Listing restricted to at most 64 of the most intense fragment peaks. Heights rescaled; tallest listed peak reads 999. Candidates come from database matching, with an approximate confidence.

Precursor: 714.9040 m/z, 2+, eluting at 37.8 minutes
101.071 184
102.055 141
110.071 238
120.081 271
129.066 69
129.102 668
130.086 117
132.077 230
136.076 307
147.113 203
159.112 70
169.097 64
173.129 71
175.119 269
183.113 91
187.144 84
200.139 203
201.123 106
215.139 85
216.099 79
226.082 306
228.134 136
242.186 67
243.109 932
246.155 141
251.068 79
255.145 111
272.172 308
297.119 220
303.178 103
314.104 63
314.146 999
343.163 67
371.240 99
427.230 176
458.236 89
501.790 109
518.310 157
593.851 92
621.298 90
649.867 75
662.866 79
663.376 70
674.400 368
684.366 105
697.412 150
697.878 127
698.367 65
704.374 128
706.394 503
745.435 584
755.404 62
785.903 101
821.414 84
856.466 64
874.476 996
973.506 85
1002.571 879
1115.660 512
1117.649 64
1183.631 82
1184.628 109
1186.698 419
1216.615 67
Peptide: NQALKEAGVFVPR (99%)
PTMs: none
Formula: C64H105N19O18
Calculated monoisotopic mass: 1427.7885 Da
Intensity explained: 67%
Bonds covered: 10 of 12
From protein: ATP-citrate synthase (ACLY, P53396)
Location: 776-788
Taxon: Homo sapiens
Observed mass: 1427.793 Da
Order not fixed by the main ion series: N1-Q2, G8-V9
Identified fragments: [(175.12, "y1+"), (272.17, "y2+"), (371.24, "y3+"), (518.31, "y4+"), (674.40, "y6+"), (745.44, "y7+"), (874.48, "y8+"), (1002.57, "y9+"), (501.79, "y9++"), (1115.66, "y10+"), (1186.70, "y11+"), (593.85, "y11++"), (243.11, "b2+"), (314.15, "b3+"), (427.23, "b4+"), (684.37, "b6+"), (755.40, "b7+"), (255.15, "y2-NH3+"), (856.47, "y8-H2O+"), (226.08, "b2-NH3+"), (297.12, "b3-NH3+"), (706.39, "precursor-NH3++"), (129.07, "internal-AG"), (228.13, "internal-AGV"), (242.19, "internal-LK"), (101.07, "imm Q"), (102.06, "imm E"), (120.08, "imm F")]

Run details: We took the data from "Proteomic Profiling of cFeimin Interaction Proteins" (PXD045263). Sample species: Homo sapiens. Sample conditions: strain: HSkMC; material: skeletal muscle cells; genotype: overexpression of Flag-tagged cFeimin; treatment: adenoviral infection; bait Flag-cFeimin; time: 48 h differentiation; extract: anti-Flag (DYKDDDK) agarose pull-down; fraction: gel region 75-150 kDa. Protease used: trypsin. Instrument = Orbitrap Fusion; fragmentation = HCD.